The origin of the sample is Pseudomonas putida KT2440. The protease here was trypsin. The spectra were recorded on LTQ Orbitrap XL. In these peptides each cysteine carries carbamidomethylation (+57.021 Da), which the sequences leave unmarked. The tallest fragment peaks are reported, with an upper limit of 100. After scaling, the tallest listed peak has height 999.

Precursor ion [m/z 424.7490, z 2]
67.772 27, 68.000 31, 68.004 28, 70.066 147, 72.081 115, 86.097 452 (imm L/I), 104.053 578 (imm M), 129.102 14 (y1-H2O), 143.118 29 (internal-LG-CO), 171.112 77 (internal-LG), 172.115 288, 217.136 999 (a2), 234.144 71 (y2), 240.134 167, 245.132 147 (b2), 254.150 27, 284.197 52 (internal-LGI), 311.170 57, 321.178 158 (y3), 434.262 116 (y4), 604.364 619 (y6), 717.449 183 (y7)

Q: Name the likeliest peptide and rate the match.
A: MLGILSSK (confidence 99%)

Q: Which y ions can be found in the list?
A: y2, y3, y4, y6 and y7.

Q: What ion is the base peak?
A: The m/z 217.136 peak is a2, meaning the first 2 residues (ML), charge 1+, minus CO.

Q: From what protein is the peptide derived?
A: Septum site-determining protein MinD (minD, Q88M42), residues 155 to 162.